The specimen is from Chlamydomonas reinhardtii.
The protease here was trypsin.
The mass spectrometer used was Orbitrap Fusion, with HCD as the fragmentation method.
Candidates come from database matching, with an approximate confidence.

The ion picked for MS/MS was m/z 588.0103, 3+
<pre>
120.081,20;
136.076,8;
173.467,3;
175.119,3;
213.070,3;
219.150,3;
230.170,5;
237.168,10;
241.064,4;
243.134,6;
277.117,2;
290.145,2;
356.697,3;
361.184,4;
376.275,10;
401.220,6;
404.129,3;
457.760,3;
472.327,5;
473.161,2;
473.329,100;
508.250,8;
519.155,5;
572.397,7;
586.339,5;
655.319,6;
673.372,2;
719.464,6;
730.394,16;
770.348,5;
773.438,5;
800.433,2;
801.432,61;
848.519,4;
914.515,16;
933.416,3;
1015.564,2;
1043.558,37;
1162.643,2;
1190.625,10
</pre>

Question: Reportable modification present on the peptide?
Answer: Yes, record a TMT 6/10/11-plex tag on the N-terminus and a TMT 6/10/11-plex tag on K13.

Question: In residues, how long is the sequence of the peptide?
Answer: 13 residues long.

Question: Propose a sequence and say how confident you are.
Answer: (tmt)-LGADSGALEFVPK(tmt)
Match confidence: 99%
Close rivals: none

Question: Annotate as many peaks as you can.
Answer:
376.275,y1
473.329,y2
237.168,y2^2+
572.397,y3
719.464,y4
586.339,b4
673.372,b5
730.394,b6
801.432,b7
914.515,b8
1043.558,b9
1190.625,b10
773.438,a7
1015.564,a9
243.134,LE internal
277.117,EF internal
120.081,immonium F
230.170,whole tag